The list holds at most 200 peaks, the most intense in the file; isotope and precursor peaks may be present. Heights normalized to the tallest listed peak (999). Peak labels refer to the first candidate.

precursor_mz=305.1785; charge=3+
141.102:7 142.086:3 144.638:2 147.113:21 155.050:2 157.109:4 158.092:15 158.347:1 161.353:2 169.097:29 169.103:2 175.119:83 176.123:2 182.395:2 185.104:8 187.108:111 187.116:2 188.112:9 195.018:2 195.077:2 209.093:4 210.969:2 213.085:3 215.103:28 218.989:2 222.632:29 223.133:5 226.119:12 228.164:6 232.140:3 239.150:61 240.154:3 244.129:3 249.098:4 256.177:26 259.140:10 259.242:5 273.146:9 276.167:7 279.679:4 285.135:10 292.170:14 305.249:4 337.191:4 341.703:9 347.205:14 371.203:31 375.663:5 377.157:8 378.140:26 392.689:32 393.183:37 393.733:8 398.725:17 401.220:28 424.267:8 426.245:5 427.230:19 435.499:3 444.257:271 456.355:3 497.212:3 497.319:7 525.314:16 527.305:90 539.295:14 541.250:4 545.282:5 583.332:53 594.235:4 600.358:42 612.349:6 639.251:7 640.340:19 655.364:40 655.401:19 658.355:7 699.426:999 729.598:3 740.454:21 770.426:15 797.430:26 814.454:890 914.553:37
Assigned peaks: 141.102 [int PA-CO] | 157.109 [y1-H2O] | 158.092 [y1-NH3] | 169.097 [int PA] | 175.119 [y1] | 176.123 [y1 13C] | 187.108 [a2] | 188.112 [a2 13C] | 215.103 [b2] | 222.632 [y4++] | 223.133 [y4++ 13C] | 256.177 [int VR] | 259.140 [y2-NH3] | 276.167 [y2] | 292.170 [y5-NH3++] | 341.703 [y6-NH3++] | 347.205 [y3] | 371.203 [int DVR] | 398.725 [y7-H2O++] | 424.267 [int VRPA] | 426.245 [y4-H2O] | 427.230 [y4-NH3] | 444.257 [y4] | 583.332 [y5-NH3] | 600.358 [y5] | 699.426 [y6] | 797.430 [y7-NH3] | 814.454 [y7]
Putative peptide: VDVRPATR
Estimated confidence: very high
PTMs: none
Molecular formula: C38H68N14O12
Calculated mass: 912.5141 Da
Bonds covered: 7 of 7
From protein: Cleavage and polyadenylation specificity factor subunit 7 (Cpsf7, Q8BTV2)
Species: Mus musculus
Observed mass: 912.514 Da
Order not shown by the fragments: none

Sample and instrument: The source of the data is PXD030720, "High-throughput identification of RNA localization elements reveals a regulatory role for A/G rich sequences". Species sampled: Mus musculus. Sample conditions: material: RNA pull-down eluate from differentiated neuronal cell lysate; extract: desthiobiotinylated RNA affinity purification. Digestion protease: trypsin. The measurements were made on Q Exactive HF. Where isotope peaks gave a fragment's charge, it was converted to its singly charged m/z.